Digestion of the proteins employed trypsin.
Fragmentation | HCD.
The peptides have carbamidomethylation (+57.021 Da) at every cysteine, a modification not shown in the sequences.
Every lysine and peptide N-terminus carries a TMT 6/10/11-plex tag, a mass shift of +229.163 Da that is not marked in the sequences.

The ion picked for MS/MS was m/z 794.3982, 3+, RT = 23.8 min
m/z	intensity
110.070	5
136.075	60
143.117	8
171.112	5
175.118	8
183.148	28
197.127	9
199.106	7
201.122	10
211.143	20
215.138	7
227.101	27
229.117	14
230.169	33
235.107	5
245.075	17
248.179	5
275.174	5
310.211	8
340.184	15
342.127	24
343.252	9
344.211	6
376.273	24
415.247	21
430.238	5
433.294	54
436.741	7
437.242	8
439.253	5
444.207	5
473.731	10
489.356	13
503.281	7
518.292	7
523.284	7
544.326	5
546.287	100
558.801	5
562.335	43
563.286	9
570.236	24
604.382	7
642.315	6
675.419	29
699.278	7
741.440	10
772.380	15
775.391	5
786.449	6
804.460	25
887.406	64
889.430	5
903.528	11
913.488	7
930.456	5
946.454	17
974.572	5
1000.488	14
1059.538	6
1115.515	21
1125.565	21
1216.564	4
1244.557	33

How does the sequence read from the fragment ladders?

Charge 3+ and m/z 794.3982 put the neutral mass of the precursor at 2380.173 Da.

y ions in order from the C-terminus, measured from water plus a proton (19.018):
y1 376.273: +357.255 = K(+229.16)
y2 433.294: +57.021 = G
y3 562.335: +129.041 = E
y4 675.419: +113.084 = L/I
y5 804.460: +129.041 = E
y6 903.528: +99.068 = V
y7 974.572: +71.044 = A
Step from the last y ion to MH+: 1406.61 = an unresolved gap

b ladder, read from the N-terminal end, beginning with a proton (1.007):
b1 344.211: +343.204 = N with the terminal +229.16
b2 415.247: +71.036 = A
b3 546.287: +131.040 = M
b5 772.380: +226.093 = a gap that may be E + P (this step gives no order)
b6 887.406: +115.026 = D
b7 1000.488: +113.082 = L/I
b8 1115.515: +115.027 = D
b9 1244.557: +129.042 = E

Between the cleavages of b 1244.557 and y 974.572, by the precursor mass: 163.06 = Y

From these steps alone: NAM<gap 226.093>DLDEYAVELEGK. Read L as L or I.

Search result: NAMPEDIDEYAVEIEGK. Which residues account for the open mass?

The gap of 226.093 is PE, calculated 226.095.
Total: 2380.187 Da calculated, 2380.173 Da from the precursor.

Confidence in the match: 99%
Fragment assignments:
546.287,b3
887.406,b6
136.075,imm. Y
433.294,y2
562.335,y3
1244.557,b9
230.169,whole tag
675.419,y4
227.101,internal PE
804.460,y5
376.273,y1
570.236,internal PEDID
342.127,internal PED
1115.515,b8
415.247,b2
245.075,internal ED
772.380,b5
229.117,internal DI
1000.488,b7
903.528,y6
201.122,internal DI-28
143.117,internal AV-28
518.292,a3
199.106,internal PE-28
699.278,internal PEDIDE
344.211,b1
786.449,y5-18
544.326,y3-18
974.572,y7
171.112,internal AV
235.107,internal YA
1216.564,a9